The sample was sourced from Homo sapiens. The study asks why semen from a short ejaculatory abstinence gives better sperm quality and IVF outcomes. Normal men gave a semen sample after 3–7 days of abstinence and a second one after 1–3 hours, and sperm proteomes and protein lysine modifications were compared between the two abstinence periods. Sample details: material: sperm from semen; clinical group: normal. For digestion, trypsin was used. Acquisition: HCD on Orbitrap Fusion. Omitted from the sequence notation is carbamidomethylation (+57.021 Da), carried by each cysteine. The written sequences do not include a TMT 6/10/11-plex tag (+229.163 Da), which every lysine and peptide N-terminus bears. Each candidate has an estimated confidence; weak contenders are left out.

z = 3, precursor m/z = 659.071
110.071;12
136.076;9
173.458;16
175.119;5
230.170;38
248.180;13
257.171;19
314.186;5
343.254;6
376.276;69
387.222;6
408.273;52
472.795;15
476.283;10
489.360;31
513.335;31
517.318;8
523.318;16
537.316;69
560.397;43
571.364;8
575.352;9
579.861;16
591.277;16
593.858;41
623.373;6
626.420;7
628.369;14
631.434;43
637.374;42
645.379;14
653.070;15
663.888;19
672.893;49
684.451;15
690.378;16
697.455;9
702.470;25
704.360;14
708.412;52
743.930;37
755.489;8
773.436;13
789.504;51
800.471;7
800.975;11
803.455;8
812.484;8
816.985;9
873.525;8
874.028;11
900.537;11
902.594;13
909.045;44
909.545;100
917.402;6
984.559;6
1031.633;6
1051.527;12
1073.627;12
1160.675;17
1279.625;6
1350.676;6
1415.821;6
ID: LKDEEISAAAIK
Match probability: 99%
Modified residues: only the fixed ones
Calculated mass: 1974.1970 Da
Bonds covered: 10 of 11
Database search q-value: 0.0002
Source protein: Rho-associated protein kinase 2 (ROCK2, O75116)
Residues whose order the peaks leave open: K2-D3
Marked peaks: 230.17 is cleaved tag; 343.25 is b1; 376.28 is y1; 408.27 is b3 2+; 472.80 is b4 2+; 489.36 is y2; 537.32 is b5 2+; 560.40 is y3; 593.86 is b6 2+; 628.37 is b7-H2O 2+; 631.43 is y4; 637.37 is b7 2+; 653.07 is prec-H2O 3+; 663.89 is b8-H2O 2+; 672.89 is b8 2+; 702.47 is y5; 708.41 is b9 2+; 743.93 is b10 2+; 789.50 is y6; 800.47 is b11 2+; 800.98 is b11 2+ 13C; 816.99 is y11 2+; 902.59 is y7; 1031.63 is y8; 1073.63 is b5; 1160.68 is y9; 1415.82 is b9